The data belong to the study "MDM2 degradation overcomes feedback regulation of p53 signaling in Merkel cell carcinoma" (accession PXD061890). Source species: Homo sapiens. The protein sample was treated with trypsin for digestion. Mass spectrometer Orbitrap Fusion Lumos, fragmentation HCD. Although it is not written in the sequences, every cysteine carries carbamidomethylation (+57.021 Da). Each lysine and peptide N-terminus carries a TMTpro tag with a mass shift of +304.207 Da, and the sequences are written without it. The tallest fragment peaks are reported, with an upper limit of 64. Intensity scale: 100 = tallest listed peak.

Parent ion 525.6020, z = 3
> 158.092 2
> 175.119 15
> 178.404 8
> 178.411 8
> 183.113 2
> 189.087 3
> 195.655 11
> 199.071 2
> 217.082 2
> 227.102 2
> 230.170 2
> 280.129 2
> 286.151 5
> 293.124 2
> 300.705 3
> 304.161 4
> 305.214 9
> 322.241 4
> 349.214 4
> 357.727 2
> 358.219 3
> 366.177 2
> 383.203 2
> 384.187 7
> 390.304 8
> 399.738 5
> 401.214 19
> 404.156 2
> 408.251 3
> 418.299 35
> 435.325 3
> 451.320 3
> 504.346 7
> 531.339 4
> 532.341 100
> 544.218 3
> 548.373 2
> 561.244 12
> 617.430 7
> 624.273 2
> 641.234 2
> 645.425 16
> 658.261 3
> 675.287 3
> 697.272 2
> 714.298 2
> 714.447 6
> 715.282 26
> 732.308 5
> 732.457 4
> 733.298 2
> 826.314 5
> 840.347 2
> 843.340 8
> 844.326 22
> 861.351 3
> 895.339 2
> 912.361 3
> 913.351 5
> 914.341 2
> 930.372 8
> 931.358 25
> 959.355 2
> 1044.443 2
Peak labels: 175.119 y1 +R, 304.161 y2 +E, 401.214 y3 +P, 561.244 y4 +C, 675.287 y5 +N, 732.308 y6 +G, 861.351 y7 +E, 930.372 y8 +S(-h2o), 418.299 b1 +I, 532.341 b2 +N, 645.425 b3 +I, 714.447 b4 +S(-h2o), 158.092 y1-NH3, 286.151 y2-H2O, 383.203 y3-H2O, 384.187 y3-NH3, 544.218 y4-NH3, 658.261 y5-NH3, 714.298 y6-H2O, 715.282 y6-NH3, 843.340 y7-H2O, 844.326 y7-NH3, 912.361 y8-H2O, 913.351 y8-NH3, 390.304 a1, 504.346 a2, 617.430 a3, 183.113 IS(-h2o) internal, 199.071 S(-h2o)E internal, 227.102 PE internal, 305.214 whole tag
Proposed peptide: INIS(-h2o)EGNCPER - 75% or INISE(-h2o)GNCPER - 15%
The fragments leave the site open.
Observed mass: 1573.784 Da